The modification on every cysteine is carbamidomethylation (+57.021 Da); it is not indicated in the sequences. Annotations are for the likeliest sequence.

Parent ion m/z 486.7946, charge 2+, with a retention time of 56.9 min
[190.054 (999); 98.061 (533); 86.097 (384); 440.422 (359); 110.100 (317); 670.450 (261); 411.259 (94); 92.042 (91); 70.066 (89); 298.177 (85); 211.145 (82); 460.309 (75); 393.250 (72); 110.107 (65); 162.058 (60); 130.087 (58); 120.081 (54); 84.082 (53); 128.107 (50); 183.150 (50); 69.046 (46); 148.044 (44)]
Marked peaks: 460.309 [y_4], 670.450 [y_6], 190.054 [b_1], 130.087 [y_1-NH3], 162.058 [a_1], 183.150 [int LP-CO], 211.145 [int LP], 298.177 [int PLS], 411.259 [int LPLS], 70.066 [Imm-P], 84.082 [Imm-K-NH3], 86.097 [Imm-L/I]
First choice: [+42.0106]-M[+15.9949]LPLSLLK
Reliability: 90%
Alternatives: -
Chemical formula: C45H81N9O12S | Theoretical neutral mass: 971.5725 Da | Explained intensity: 58% | Taxon: Homo sapiens

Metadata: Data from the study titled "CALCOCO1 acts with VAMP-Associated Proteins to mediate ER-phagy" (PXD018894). This one is from Homo sapiens. Sample details: strain: Flp-In T-REx HEK293; material: cell lysate; genotype: stable expression of EGFP-CALCOCO1; treatment: bait: EGFP-CALCOCO1; extract: GFP immunoprecipitate. Digestion protease: trypsin. The mass spectrometer used was Q Exactive, with HCD as the fragmentation method.